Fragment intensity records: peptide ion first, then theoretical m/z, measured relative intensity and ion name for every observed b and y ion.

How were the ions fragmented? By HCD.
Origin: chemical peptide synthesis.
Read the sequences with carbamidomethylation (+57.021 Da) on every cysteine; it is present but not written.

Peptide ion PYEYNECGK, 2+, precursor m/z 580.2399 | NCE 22
147.113/1 (y1)
204.134/5 (y2)
261.123/48 (b2)
364.165/9 (y3)
390.166/26 (b3)
493.208/3 (y4)
531.714/6 (y8++)
553.229/7 (b4)
607.250/14 (y5)
667.272/3 (b5)
770.314/39 (y6)
796.315/4 (b6)
899.356/100 (y7)
956.345/3 (b7)
1062.420/46 (y8)

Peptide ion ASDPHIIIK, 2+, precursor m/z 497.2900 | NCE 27
147.113/22 (y1)
159.076/14 (b2)
260.197/11 (y2)
274.103/11 (b3)
312.216/7 (y5++)
360.742/100 (y6++)
367.695/1 (b7++)
373.281/9 (y3)
418.255/32 (y7++)
461.771/35 (y8++)
486.365/10 (y4)
508.215/6 (b5)
621.299/11 (b6)
623.424/11 (y5)
720.477/75 (y6)
734.383/20 (b7)
835.504/23 (y7)
847.467/16 (b8)
922.536/8 (y8)

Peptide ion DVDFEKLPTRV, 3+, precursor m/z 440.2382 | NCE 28
118.086/3 (y1)
215.103/15 (b2)
236.648/10 (y4++)
330.130/4 (b3)
357.237/4 (y6++)
375.235/3 (y3)
421.758/4 (y7++)
472.288/53 (y4)
477.198/1 (b4)
495.293/14 (y8++)
552.806/100 (y9++)
585.372/14 (y5)
602.340/2 (y10++)
606.241/4 (b5)
713.467/6 (y6)
842.509/3 (y7)

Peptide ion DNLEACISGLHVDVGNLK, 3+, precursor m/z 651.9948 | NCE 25
230.077/38 (b2)
343.161/11 (b3)
431.261/1 (y4)
441.246/2 (y8++)
472.204/4 (b4)
526.298/6 (y10++)
530.330/5 (y5)
543.241/2 (b5)
569.814/17 (y11++)
626.356/14 (y12++)
645.357/3 (y6)
706.372/39 (y13++)
741.890/100 (y14++)
744.425/3 (y7)
806.412/85 (y15++)
862.954/36 (y16++)
881.484/6 (y8)
1051.589/3 (y10)
1138.621/7 (y11)

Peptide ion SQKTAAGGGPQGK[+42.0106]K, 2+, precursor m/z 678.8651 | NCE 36
147.113/16 (y1)
216.098/46 (b2)
317.218/15 (y2)
374.240/51 (y3)
502.298/10 (y4)
571.320/37 (y12++)
656.373/12 (y6)
770.416/84 (y8)
841.453/67 (y9)
912.490/82 (y10)
1013.537/100 (y11)
1141.632/33 (y12)

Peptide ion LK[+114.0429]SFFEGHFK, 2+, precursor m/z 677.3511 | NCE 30
147.113/9 (y1)
294.181/15 (y2)
356.229/14 (b2)
431.240/8 (y3)
443.261/7 (b3)
488.262/15 (y4)
530.764/5 (b8++)
604.298/2 (b9++)
617.304/10 (y5)
620.809/25 (y9++)
764.373/14 (y6)
866.441/1 (b6)
911.441/20 (y7)
923.462/3 (b7)
998.473/100 (y8)
1060.521/3 (b8)
1240.611/5 (y9)